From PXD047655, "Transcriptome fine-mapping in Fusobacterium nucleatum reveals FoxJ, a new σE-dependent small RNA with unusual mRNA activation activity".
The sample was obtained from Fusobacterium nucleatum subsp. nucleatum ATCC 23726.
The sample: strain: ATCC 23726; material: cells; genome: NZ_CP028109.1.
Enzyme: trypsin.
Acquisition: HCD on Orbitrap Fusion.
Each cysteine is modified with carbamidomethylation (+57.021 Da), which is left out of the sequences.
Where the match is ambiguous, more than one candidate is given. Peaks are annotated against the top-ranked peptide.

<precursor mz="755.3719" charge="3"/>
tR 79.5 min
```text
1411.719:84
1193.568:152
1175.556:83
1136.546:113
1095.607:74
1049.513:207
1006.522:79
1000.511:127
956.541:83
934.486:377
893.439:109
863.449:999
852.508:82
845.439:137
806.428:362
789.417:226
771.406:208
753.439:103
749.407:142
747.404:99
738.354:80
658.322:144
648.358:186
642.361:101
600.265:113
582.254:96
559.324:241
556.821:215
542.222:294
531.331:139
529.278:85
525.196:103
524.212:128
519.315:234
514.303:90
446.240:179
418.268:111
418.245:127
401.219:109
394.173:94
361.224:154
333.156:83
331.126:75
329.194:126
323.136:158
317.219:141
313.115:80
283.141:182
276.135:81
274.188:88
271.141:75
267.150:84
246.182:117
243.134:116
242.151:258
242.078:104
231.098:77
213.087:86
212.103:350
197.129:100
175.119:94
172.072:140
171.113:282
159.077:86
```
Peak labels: 246.182 -> y2 +VK | 317.219 -> y3 +A | 418.268 -> y4 +T | 519.315 -> y5 +T | 648.358 -> y6 +E | 749.407 -> y7 +T | 806.428 -> y8 +G | 863.449 -> y9 +G | 934.486 -> y10 +A | 1049.513 -> y11 +D | 1136.546 -> y12 +S | 1193.568 -> y13 +G | 738.354 -> y16^2 +PNA | 171.113 -> b2 +LG | 242.151 -> b3 +A | 446.240 -> b5 +FG | 559.324 -> b6 +L | 789.417 -> b8 +TE | 1000.511 -> b10 +PN | 845.439 -> y9-H2O | 1175.556 -> y13-H2O | 642.361 -> b7-H2O | 771.406 -> b8-H2O | 418.245 -> a5 | 531.331 -> a6 | 159.077 -> internal GT | 212.103 -> internal PN | 213.087 -> internal TE-H2O | 231.098 -> internal TE | 276.135 -> internal GAF | 283.141 -> internal PNA | 331.126 -> internal AGSD | 333.156 -> internal GAFG | 542.222 -> internal PNAGSD
Sequence: LGAFGLTEPNAGSDAGGTETTAVK [0.99]
Modified residues: none
Formula: C96H154N26O37
Error: -1.3 ppm
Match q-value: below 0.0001
Protein match: Rubredoxin (bcd, D5RDA0)